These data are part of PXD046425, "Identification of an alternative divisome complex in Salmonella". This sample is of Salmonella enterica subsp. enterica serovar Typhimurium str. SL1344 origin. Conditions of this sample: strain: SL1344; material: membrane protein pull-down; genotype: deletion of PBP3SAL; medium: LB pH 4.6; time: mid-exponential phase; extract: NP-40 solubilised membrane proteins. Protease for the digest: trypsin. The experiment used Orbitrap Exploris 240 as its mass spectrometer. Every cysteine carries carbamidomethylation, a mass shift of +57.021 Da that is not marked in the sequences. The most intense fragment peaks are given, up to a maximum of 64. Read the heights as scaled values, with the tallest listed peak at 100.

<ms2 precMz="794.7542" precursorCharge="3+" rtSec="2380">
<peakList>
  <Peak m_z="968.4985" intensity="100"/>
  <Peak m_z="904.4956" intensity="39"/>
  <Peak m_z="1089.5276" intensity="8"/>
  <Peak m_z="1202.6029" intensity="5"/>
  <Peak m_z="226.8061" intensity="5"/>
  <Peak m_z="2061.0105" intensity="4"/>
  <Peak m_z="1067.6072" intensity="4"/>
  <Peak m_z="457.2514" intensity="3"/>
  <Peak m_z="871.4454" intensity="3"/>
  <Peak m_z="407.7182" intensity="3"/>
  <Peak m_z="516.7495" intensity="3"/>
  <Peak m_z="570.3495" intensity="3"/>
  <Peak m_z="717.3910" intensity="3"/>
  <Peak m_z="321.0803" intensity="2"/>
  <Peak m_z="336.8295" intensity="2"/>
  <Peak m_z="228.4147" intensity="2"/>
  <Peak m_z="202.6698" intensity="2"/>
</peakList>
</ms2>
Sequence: LAENVSM[Oxidation]TVAGLLVPGPLM[Oxidation]GGPAR
Confidence: very likely
Other contenders: none in contention
Calculated mass: 2381.2447 Da
Backbone bonds with an ion: 6 of 23
Observed mass: 2381.241 Da
Order not fixed by the main ion series: L1-G11, L13-V14, P17-M19, G20-R24
Explained peaks: {"457.2514": "y5", "407.7182": "y8++", "871.4454": "y9", "968.4985": "y10", "1089.5276": "b11", "1202.6029": "b12", "904.4956": "y10-CH4SO"}